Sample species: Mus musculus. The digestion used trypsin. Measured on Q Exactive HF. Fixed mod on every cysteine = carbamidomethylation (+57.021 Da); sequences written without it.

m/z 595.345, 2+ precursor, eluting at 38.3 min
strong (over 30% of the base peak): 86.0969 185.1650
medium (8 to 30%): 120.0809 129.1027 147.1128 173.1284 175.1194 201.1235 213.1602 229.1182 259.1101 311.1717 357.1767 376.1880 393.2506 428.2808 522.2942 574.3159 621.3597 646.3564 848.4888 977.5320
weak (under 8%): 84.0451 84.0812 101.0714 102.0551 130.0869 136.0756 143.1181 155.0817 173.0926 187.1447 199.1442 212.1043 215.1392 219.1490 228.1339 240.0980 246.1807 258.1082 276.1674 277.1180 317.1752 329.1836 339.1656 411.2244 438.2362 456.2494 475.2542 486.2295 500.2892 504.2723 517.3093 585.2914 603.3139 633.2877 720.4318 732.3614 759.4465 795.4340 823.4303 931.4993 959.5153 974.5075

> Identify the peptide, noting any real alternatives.
IVEGAVVEFVK - 99%

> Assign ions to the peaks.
{"imm(E-H2O)": 84.0451, "imm(K-NH3)": 84.0812, "imm(L/I)": 86.0969, "imm(E)": 102.0551, "imm(F)": 120.0809, "y1-H2O": 129.1027, "y1-NH3": 130.0869, "y1": 147.1128, "a2": 185.1650, "int(VV)": 199.1442, "int(VE-CO)": 201.1235, "b2": 213.1602, "int(GAV)": 228.1339, "int(VE)": 229.1182, "int(EGA-H2O)": 240.0980, "y2": 246.1807, "int(EGA)": 258.1082, "int(EF-H2O)": 259.1101, "int(EF)": 277.1180, "int(VEGA)": 357.1767, "int(VEF)": 376.1880, "y3": 393.2506, "int(VVEF)": 475.2542, "y4": 522.2942, "y5": 621.3597, "y6": 720.4318, "y8": 848.4888, "y9-H2O": 959.5153, "y9": 977.5320}

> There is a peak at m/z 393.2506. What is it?
The m/z 393.2506 peak is y3, meaning the last 3 residues (FVK), charge 1+.

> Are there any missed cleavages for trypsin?
None present.